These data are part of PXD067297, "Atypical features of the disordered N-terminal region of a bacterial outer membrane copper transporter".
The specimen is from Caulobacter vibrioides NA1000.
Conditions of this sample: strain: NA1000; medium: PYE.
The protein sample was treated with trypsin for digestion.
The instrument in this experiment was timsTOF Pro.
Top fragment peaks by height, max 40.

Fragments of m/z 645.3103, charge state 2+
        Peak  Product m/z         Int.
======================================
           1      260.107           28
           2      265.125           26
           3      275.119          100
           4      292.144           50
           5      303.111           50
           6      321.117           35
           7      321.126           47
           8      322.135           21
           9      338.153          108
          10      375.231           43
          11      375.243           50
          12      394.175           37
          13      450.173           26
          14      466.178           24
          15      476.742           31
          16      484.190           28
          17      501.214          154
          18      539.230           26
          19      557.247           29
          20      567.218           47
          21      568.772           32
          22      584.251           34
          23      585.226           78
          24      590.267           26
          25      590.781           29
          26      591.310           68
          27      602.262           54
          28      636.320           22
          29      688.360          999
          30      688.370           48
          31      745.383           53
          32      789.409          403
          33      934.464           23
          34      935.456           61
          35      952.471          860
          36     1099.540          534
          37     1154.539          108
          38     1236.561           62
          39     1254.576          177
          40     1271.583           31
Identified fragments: {"b2": 338.153, "y3": 375.231, "y8^2": 476.742, "b3": 501.214, "b4-H2O": 584.251, "y5": 591.310, "b4": 602.262, "y6": 688.360, "y7": 789.409, "y8-H2O": 934.464, "y8-NH3": 935.456, "y8": 952.471, "y9": 1099.540}
Call: W[Trp->Kynurenin]FYTPTDSLR [probable]
Precursor error: -2.1 ppm | Intensity explained: 72% | Backbone bonds with an ion: 6 of 9 | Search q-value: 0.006 | Protein's organism: Caulobacter vibrioides | Measured neutral mass: 1288.606 Da | Order taken from the database: T6-D7, S8-R10